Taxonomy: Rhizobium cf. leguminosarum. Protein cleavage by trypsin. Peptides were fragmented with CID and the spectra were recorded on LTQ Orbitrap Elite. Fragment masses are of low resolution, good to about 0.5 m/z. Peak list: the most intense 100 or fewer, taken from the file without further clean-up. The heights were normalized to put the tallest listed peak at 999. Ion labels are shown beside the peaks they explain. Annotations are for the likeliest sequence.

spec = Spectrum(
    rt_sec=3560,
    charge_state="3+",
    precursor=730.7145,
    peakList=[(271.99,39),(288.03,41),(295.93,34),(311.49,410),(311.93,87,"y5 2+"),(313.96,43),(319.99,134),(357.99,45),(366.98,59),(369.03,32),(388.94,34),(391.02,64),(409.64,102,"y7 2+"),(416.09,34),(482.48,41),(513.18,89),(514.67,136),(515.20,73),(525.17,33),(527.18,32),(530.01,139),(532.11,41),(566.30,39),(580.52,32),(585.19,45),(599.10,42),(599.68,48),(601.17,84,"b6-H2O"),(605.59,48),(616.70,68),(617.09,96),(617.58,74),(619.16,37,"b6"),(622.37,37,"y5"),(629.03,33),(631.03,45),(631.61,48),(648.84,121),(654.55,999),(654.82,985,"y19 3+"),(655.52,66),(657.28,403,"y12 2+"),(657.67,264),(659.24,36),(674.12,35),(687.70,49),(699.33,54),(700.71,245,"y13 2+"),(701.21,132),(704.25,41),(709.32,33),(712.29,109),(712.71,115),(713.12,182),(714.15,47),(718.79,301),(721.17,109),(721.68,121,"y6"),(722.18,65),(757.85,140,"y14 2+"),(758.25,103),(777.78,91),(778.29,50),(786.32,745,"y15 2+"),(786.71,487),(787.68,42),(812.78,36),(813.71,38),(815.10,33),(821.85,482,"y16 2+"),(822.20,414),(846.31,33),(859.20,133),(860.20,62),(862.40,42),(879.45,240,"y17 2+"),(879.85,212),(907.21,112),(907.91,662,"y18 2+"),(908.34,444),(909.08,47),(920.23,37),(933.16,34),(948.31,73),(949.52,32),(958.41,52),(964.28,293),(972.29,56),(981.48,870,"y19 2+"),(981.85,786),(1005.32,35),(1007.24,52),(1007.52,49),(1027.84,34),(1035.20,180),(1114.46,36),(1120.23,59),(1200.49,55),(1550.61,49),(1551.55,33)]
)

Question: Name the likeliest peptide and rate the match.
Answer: EVFGDAGNSPSTPLPVPPRPR (prob. 0.99)